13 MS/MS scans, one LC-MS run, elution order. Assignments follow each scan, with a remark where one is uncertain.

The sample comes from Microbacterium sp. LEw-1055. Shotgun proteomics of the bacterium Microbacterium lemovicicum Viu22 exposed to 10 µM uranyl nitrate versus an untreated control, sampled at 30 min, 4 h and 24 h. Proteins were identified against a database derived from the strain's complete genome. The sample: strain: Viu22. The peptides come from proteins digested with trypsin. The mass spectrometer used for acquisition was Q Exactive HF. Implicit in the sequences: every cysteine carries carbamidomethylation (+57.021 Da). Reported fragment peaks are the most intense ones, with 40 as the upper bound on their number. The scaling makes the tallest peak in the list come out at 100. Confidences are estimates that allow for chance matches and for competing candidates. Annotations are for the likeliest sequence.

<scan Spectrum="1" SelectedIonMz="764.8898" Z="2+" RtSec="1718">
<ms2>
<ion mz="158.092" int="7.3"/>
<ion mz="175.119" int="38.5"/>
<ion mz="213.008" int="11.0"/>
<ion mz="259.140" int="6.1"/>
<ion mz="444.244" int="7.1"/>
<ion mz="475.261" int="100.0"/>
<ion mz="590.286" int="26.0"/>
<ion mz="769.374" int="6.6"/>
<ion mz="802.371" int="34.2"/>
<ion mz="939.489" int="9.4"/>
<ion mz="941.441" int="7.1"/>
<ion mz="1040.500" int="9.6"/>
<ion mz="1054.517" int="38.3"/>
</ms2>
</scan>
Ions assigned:
158.092	y1-NH3
175.119	y1
259.140	y2-NH3
475.261	y4
590.286	y5
802.371	y7
939.489	b9
941.441	y8-NH3
1040.500	y9-NH3
1054.517	b10
Possible peptides:
- IGDSVVRPDDAQTR [fairly high]
Modifications: none
Calculated mass: 1527.7641 Da
Intensity explained: 92%
Bonds covered: 4 of 13
Source protein: Large ribosomal subunit protein uL30 (rpmD, A0A147F4V7)

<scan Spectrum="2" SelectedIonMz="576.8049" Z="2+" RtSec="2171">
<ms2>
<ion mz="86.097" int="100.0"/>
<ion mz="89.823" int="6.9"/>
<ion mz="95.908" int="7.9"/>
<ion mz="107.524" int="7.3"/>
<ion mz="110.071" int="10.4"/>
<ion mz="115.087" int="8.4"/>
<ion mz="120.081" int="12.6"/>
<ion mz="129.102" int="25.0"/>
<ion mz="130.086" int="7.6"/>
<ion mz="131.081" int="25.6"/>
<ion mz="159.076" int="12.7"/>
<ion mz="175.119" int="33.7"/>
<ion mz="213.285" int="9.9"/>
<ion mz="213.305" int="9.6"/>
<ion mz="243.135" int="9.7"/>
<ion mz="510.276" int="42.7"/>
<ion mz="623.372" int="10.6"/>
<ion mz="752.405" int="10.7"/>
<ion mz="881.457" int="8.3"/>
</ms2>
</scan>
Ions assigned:
86.097	Imm-L/I
110.071	Imm-H
131.081	a2
159.076	b2
175.119	y1
243.135	internal-LE
510.276	y4
623.372	y5
752.405	y6
881.457	y7
Possible peptides:
- SALEELPHTR [high]
Modifications: none
Calculated mass: 1151.5935 Da
Intensity explained: 74%
Bonds covered: 6 of 9

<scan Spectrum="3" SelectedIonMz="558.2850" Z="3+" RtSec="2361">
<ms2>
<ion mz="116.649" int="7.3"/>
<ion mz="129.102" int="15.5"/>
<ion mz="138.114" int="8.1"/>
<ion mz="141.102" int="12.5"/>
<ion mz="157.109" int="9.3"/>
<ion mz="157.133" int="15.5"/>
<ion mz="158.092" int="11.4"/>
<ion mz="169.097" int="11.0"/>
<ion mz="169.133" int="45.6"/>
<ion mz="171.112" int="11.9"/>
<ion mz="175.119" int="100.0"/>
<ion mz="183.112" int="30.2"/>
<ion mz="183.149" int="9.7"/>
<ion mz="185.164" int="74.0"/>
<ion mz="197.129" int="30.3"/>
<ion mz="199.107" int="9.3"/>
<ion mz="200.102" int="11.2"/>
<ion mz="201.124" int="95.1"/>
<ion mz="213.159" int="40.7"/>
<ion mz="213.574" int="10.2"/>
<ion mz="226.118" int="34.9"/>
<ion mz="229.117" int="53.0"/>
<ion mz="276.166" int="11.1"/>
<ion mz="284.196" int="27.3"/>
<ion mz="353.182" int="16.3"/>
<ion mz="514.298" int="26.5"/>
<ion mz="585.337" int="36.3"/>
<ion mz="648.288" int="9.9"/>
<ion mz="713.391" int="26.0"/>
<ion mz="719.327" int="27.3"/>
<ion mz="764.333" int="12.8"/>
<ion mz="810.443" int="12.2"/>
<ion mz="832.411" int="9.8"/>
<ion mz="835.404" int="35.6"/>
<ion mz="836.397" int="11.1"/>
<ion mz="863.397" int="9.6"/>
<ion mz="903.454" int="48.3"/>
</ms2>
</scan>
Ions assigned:
157.109	y1-H2O
158.092	y1-NH3
175.119	y1
514.298	y4
585.337	y5
713.391	y6
764.333	b7
810.443	y7
835.404	a8
863.397	b8
Possible peptides:
- QSYRDGGVPQAPLER [fairly high]
Modifications: none
Calculated mass: 1671.8329 Da
Intensity explained: 29%
Bonds covered: 6 of 14

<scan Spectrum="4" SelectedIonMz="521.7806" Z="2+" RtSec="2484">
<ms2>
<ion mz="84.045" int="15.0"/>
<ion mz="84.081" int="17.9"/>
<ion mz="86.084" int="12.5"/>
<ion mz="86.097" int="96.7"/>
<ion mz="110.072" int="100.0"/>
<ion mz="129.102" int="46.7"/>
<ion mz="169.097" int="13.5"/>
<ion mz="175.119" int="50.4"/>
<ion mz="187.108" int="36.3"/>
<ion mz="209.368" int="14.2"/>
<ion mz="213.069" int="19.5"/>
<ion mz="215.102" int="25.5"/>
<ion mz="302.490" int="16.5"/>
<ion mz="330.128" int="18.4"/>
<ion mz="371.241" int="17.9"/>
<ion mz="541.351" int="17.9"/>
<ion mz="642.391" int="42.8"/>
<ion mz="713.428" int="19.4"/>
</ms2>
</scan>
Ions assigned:
86.097	Imm-L/I
175.119	y1
187.108	a2
215.102	b2
330.128	b3
371.241	y3
541.351	y5
642.391	y6
713.428	y7
Possible peptides:
- VDDATGLPVR [high]
Modifications: none
Calculated mass: 1041.5455 Da
Intensity explained: 56%
Bonds covered: 6 of 9

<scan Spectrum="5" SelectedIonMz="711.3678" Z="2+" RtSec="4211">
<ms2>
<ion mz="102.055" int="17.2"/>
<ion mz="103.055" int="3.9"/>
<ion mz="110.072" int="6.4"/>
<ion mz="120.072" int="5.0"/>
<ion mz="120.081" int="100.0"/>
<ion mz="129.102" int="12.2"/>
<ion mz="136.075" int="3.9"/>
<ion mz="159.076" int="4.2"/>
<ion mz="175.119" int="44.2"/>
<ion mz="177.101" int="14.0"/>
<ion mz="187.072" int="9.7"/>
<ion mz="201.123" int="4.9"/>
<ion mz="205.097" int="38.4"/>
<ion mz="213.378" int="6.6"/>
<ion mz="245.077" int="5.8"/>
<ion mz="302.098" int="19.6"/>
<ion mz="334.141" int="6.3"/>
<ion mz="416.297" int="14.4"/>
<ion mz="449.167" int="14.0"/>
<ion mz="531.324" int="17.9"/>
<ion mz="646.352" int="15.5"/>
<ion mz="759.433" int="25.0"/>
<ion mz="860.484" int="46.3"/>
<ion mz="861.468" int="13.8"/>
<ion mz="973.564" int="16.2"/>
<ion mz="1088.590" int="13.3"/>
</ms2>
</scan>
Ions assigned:
102.055	Imm-E
120.081	Imm-F
159.076	internal-GE-CO
175.119	y1
177.101	a2
187.072	internal-GE
205.097	b2
245.077	internal-ED
302.098	internal-GED
334.141	b3
416.297	y3
449.167	b4
531.324	y4
646.352	y5
759.433	y6
860.484	y7
973.564	y8
1088.590	y9
Possible peptides:
- FGEDLTLDDLKR [high]
Modifications: none
Calculated mass: 1420.7198 Da
Intensity explained: 88%
Bonds covered: 9 of 11

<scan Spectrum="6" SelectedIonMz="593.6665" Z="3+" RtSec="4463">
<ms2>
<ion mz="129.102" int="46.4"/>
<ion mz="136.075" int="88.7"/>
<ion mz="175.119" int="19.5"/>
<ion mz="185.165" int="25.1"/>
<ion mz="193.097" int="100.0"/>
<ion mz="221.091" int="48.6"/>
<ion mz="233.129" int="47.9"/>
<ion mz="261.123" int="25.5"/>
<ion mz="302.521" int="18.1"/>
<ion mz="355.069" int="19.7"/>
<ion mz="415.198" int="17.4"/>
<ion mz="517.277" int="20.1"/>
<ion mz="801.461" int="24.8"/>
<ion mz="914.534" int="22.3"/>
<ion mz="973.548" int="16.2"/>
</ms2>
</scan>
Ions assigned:
136.075	Imm-Y
175.119	y1
193.097	a2
221.091	b2
233.129	internal-PY-CO
261.123	internal-PY
517.277	y5
801.461	y8
914.534	y9
Possible peptides:
- GYVPYATILGVKPGSTR [fairly high]
Modifications: none
Calculated mass: 1777.9727 Da
Intensity explained: 74%
Bonds covered: 5 of 16

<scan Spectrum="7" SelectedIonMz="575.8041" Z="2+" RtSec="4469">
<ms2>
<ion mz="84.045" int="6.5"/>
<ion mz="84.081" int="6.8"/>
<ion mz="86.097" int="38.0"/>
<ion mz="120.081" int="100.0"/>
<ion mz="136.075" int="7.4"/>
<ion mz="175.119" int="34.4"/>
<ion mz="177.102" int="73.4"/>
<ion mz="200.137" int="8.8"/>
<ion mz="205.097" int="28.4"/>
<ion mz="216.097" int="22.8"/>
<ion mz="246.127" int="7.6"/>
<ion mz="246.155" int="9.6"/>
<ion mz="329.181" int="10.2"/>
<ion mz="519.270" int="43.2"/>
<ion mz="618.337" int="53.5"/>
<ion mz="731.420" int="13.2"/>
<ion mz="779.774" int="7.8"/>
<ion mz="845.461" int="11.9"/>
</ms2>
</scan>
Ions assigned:
86.097	Imm-L/I
120.081	Imm-F
175.119	y1
177.102	a2
205.097	b2
216.097	internal-TN
246.155	y2
329.181	internal-TNL
519.270	y4
618.337	y5
731.420	y6
845.461	y7
Possible peptides:
- GFTNLVCIAR [high]
Modifications: only the fixed ones
Calculated mass: 1149.5965 Da
Intensity explained: 91%
Bonds covered: 7 of 9

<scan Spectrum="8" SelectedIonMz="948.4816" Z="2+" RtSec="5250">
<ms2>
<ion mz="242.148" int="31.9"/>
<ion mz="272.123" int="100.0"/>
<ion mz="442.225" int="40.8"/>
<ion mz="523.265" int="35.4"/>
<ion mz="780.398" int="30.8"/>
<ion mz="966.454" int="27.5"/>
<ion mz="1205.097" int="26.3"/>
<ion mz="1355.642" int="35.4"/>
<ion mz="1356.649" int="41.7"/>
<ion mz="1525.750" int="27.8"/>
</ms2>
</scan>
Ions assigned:
242.148	internal-AAV
272.123	b3
442.225	b5
523.265	y5
780.398	y7
966.454	y9
1355.642	y12
1356.649	b13-NH3
1525.750	y14
Possible peptides:
- EAAVAVFEIADKESGFGR [fairly high]
Modifications: none
Calculated mass: 1894.9425 Da
Intensity explained: 93%
Bonds covered: 7 of 17

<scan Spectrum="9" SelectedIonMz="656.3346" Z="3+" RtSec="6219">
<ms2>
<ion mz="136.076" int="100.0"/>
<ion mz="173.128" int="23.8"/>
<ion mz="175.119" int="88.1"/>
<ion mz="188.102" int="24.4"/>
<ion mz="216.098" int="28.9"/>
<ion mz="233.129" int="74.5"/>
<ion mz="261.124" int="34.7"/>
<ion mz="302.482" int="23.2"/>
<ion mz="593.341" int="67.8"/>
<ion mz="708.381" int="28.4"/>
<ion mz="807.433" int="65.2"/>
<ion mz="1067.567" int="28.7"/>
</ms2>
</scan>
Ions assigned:
136.076	Imm-Y
175.119	y1
188.102	a2
216.098	b2
233.129	internal-PY-CO
261.124	internal-PY
593.341	y5
708.381	y6
807.433	y7
1067.567	y9
Possible peptides:
- NTLGIDASGAPYVDFASLR [fairly high]
Modifications: none
Calculated mass: 1965.9796 Da
Intensity explained: 92%
Bonds covered: 6 of 18

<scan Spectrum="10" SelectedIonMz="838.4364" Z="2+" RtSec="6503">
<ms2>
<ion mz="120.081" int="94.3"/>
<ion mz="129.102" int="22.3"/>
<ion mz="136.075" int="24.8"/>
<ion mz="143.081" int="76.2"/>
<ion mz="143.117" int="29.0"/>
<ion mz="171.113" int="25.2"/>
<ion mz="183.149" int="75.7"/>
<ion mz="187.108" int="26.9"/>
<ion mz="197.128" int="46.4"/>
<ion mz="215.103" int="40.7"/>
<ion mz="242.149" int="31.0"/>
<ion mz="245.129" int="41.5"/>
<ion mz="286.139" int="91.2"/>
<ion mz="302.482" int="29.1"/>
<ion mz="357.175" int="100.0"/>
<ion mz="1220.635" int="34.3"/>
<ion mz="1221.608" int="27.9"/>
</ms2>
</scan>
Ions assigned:
120.081	Imm-F
129.102	y1-H2O
143.081	b2
143.117	internal-AV-CO
171.113	internal-AV
187.108	y2-NH3
197.128	internal-VP
215.103	internal-VD
242.149	b3
286.139	internal-AVD
357.175	b4
1220.635	y11
Possible peptides:
- AAVDVPILANMTEFGK [fairly high]
Modifications: none
Calculated mass: 1674.8651 Da
Intensity explained: 76%
Bonds covered: 4 of 15

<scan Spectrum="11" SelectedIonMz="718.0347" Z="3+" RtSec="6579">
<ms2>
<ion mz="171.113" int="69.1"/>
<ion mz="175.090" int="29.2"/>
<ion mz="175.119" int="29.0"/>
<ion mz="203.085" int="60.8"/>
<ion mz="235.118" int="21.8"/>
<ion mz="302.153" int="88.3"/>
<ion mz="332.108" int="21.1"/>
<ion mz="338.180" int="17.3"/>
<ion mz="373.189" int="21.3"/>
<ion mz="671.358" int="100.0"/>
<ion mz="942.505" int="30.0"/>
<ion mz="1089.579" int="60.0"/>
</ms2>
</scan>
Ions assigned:
171.113	b2
175.090	internal-MA-CO
175.119	y1
203.085	internal-MA
235.118	internal-PH
302.153	b3
332.108	internal-DDT
338.180	y2
373.189	b4
671.358	y5
942.505	y8
1089.579	y9
Possible peptides:
- AVMAVFDDTLFTAVPHVYR [fairly high]
Modifications: none
Calculated mass: 2151.0823 Da
Intensity explained: 100%
Bonds covered: 8 of 18

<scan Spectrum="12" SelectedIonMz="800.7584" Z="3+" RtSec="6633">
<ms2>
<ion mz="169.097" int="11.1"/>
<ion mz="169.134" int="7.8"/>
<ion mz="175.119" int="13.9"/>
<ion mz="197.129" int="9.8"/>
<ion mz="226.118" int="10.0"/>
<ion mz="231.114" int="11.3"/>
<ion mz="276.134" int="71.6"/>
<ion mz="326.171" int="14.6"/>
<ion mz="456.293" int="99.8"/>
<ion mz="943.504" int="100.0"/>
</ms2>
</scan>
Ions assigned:
169.097	internal-PA
169.134	internal-VP-CO
175.119	y1
197.129	internal-VP
226.118	internal-PAG
276.134	b3
326.171	internal-PVE
456.293	y4
943.504	y9
Possible peptides:
- GAFVPVESTVAGVGSVPAGFDPLAR [low]

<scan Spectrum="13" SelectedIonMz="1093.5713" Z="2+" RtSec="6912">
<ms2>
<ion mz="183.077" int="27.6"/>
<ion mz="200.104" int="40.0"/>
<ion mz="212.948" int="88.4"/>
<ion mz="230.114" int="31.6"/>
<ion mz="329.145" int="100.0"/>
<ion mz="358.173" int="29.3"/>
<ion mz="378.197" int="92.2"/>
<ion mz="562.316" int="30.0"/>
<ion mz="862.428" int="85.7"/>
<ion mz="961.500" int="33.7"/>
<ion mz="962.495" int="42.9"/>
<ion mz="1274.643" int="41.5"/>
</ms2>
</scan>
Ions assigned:
183.077	b2-NH3
200.104	b2
230.114	internal-TQ
329.145	b3
358.173	internal-TQQ
378.197	y4
562.316	y6
862.428	y10
961.500	y11
1274.643	y14
Possible peptides:
- QAEITQQIAEIVGGADALSSGK [fairly high]
Modifications: none
Calculated mass: 2185.1226 Da
Intensity explained: 80%
Bonds covered: 7 of 21
Source protein: ATP synthase gamma chain (atpG, A0A2T7WWV3)